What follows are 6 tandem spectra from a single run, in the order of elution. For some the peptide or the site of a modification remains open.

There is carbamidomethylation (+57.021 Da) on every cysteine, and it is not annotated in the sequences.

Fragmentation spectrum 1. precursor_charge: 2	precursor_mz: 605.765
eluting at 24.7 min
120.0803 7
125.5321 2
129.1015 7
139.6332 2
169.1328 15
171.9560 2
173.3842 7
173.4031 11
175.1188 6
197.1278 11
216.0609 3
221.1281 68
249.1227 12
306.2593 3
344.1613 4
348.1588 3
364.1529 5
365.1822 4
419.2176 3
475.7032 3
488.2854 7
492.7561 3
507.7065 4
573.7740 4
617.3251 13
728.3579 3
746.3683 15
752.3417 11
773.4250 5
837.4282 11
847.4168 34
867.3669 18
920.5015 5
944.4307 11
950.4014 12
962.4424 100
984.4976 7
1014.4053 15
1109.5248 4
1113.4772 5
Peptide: unidentified
Measured neutral mass: 1209.515 Da

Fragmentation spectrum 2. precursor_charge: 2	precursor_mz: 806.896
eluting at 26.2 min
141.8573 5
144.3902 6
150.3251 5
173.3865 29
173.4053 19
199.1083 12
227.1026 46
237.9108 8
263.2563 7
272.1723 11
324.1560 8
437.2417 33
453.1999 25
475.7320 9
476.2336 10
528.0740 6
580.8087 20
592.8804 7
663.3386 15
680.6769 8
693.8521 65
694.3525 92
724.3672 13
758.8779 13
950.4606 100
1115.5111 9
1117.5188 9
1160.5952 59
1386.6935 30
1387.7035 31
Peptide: unidentified
Measured neutral mass: 1611.777 Da

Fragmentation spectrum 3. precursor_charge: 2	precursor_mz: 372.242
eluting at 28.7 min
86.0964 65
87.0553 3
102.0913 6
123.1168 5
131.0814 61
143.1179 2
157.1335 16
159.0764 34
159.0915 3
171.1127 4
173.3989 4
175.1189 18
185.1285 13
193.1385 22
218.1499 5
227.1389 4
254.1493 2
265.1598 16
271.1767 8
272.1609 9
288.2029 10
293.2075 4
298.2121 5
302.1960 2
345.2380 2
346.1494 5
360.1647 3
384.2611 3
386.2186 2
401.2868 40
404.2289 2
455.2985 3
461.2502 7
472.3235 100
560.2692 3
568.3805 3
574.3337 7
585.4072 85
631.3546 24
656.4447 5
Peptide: SALALLR - good
Modified residues: none
Molecular formula: C33H62N10O9
Matched intensity: 78%
Measured neutral mass: 742.469 Da
Assigned peaks:
86.0964 65 = imm(L/I)
87.0553 3 = none
102.0913 6 = none
123.1168 5 = none
131.0814 61 = a2
143.1179 2 = none
157.1335 16 = internal-AL-CO
159.0764 34 = b2
159.0915 3 = none
171.1127 4 = none
173.3989 4 = none
175.1189 18 = y1
185.1285 13 = internal-AL
193.1385 22 = none
218.1499 5 = none
227.1389 4 = none
254.1493 2 = b3-H2O
265.1598 16 = none
271.1767 8 = y2-NH3
272.1609 9 = b3
288.2029 10 = y2
293.2075 4 = y5++
298.2121 5 = internal-LAL
302.1960 2 = none
345.2380 2 = none
346.1494 5 = none
360.1647 3 = none
384.2611 3 = y3-NH3
386.2186 2 = none
401.2868 40 = y3
404.2289 2 = none
455.2985 3 = y4-NH3
461.2502 7 = none
472.3235 100 = y4
560.2692 3 = none
568.3805 3 = y5-NH3
574.3337 7 = none
585.4072 85 = y5
631.3546 24 = none
656.4447 5 = y6

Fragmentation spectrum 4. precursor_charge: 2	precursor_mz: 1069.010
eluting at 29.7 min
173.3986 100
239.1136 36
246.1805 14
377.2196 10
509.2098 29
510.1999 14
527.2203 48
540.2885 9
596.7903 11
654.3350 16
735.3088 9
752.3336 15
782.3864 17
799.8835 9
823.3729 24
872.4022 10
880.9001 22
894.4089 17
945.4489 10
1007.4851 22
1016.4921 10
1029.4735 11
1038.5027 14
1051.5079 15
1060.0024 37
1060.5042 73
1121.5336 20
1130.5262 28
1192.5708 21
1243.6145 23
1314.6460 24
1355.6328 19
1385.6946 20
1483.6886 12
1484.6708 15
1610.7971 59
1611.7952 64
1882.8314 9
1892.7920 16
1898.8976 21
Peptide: not identified
Measured neutral mass: 2136.005 Da

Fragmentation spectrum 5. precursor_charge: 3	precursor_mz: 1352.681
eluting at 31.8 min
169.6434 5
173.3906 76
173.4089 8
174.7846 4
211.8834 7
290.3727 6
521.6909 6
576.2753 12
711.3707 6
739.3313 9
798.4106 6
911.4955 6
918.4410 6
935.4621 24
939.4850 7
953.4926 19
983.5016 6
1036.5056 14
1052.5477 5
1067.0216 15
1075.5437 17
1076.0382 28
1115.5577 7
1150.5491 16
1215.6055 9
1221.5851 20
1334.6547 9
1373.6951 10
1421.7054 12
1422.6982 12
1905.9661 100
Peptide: not identified
Measured neutral mass: 4055.021 Da

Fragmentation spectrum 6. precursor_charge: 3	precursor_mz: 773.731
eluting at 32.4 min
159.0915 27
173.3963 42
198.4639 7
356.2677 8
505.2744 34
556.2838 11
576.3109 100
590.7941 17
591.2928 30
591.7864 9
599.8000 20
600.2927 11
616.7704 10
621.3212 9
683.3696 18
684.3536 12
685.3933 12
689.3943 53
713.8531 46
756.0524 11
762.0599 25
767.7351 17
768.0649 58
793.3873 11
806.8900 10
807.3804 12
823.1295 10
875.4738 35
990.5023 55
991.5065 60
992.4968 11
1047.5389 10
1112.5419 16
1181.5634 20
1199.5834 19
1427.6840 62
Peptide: QPLPQHPTTESIDWLATTGAR - good
Modified residues: none
Molecular formula: C102H159N29O33
Matched intensity: 64%
Protein: Transketolase (tkt3, A0A0D8FUT9)
Measured neutral mass: 2318.171 Da
Assigned peaks:
159.0915 27 = imm(W)
173.3963 42 = none
198.4639 7 = none
356.2677 8 = none
505.2744 34 = y5
556.2838 11 = b10-H2O++
576.3109 100 = y6
590.7941 17 = none
591.2928 30 = none
591.7864 9 = none
599.8000 20 = b11-H2O++
600.2927 11 = b11-NH3++
616.7704 10 = none
621.3212 9 = none
683.3696 18 = b6-H2O
684.3536 12 = b6-NH3
685.3933 12 = none
689.3943 53 = y7
713.8531 46 = b13-H2O++
756.0524 11 = none
762.0599 25 = none
767.7351 17 = none
768.0649 58 = none
793.3873 11 = none
806.8900 10 = b14-H2O++
807.3804 12 = b14-NH3++
823.1295 10 = none
875.4738 35 = y8
990.5023 55 = y9
991.5065 60 = y9 iso1
992.4968 11 = none
1047.5389 10 = y19++
1112.5419 16 = b10-NH3
1181.5634 20 = none
1199.5834 19 = none
1427.6840 62 = b13-NH3

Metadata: The sample was obtained from Ferrimicrobium acidiphilum DSM 19497. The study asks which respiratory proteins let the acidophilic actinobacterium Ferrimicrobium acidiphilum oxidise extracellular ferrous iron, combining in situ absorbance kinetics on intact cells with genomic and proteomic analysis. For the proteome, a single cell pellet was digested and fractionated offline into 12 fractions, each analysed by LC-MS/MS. Digest: trypsin. Measured on Orbitrap Fusion (HCD).